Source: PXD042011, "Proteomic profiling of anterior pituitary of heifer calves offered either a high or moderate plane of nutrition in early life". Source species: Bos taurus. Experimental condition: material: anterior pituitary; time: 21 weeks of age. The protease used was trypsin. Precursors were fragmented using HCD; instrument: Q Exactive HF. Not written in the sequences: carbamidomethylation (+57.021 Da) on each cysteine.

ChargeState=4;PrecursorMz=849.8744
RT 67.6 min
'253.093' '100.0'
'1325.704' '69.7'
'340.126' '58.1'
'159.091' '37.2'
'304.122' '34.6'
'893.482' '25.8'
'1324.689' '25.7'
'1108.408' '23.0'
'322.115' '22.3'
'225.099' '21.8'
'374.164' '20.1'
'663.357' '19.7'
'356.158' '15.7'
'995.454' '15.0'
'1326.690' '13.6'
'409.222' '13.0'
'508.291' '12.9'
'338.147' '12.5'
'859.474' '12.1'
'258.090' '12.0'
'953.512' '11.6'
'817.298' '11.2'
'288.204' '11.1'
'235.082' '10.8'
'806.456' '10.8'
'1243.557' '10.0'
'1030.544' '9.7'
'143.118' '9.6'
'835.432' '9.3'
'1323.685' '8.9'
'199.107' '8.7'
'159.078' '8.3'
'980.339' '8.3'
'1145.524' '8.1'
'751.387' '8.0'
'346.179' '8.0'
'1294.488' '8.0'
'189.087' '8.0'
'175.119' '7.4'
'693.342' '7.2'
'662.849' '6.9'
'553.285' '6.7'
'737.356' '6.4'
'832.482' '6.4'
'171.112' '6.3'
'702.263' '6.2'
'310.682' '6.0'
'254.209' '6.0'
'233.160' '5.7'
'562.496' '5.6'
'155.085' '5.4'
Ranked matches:
1. DHSPCYGYQWLSEEHQDAYHSANLVFSR, 90%
Monoisotopic mass: 3395.4690 Da
Matched intensity: 51%
Backbone bonds with an ion: 13 of 27
Taxon: Bos taurus
Interpreted peaks:
  253.093 b2
  340.126 b3
  159.091 imm. W
  893.482 y8
  1108.408 b9
  322.115 b3-H2O
  225.099 a2
  995.454 y17++
  409.222 y3
  508.291 y4
  258.090 int. PC
  817.298 b7
  235.082 b2-H2O
  806.456 y7
  1030.544 y9
  159.078 int. SA
  980.339 b8
  1294.488 b10
  175.119 y1